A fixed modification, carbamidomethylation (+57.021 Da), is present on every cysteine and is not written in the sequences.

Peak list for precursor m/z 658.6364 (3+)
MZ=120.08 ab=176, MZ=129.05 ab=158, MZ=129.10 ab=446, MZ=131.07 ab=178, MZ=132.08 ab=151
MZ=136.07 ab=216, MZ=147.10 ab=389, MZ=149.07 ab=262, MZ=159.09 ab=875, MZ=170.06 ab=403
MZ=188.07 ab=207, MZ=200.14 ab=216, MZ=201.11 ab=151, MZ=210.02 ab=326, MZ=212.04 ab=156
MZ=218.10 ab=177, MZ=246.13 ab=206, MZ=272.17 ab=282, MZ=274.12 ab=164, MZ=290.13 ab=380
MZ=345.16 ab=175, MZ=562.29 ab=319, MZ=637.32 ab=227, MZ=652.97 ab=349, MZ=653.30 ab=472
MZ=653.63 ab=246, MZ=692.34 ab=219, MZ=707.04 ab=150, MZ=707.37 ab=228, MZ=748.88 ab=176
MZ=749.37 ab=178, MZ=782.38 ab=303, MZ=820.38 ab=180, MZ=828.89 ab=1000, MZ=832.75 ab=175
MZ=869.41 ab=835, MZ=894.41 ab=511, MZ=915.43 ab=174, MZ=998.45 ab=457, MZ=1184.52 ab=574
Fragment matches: y5 = 562.29, y7 +GY = 782.38, y8 +S = 869.41, y9 +E = 998.45, y10 +W = 1184.52, y12^2+ +AK = 692.34, y13^2+ +L = 748.88, y14^2+ +C = 828.89, y15^2+ +M = 894.41, y14-17^2+ = 820.38, a2 = 290.13, p-17^3+ = 652.97, int. AK = 200.14, int. CL-28 = 246.13, int. CL = 274.12, int. CLA = 345.16, imm(Y) = 136.07, imm(W) = 159.09, p-17^3+ isotope = 653.30
Possible sequences:
  WMCLAKWESGYNTRAT: 0.99
PTMs: only the fixed ones
Elemental formula: C87H128N24O25S2
Bond coverage: 9 of 15
Neutral mass: 1972.887 Da
Residues the ladder does not order: A5-K6, G10-Y11, N12-T16

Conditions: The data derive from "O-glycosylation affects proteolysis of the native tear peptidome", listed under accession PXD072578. Species of origin: Homo sapiens. Sample details: material: tear fluid; extract: endogenous peptides (10 kDa filtrate). Prep note: protease digestion skipped. Acquired on Orbitrap Eclipse with HCD.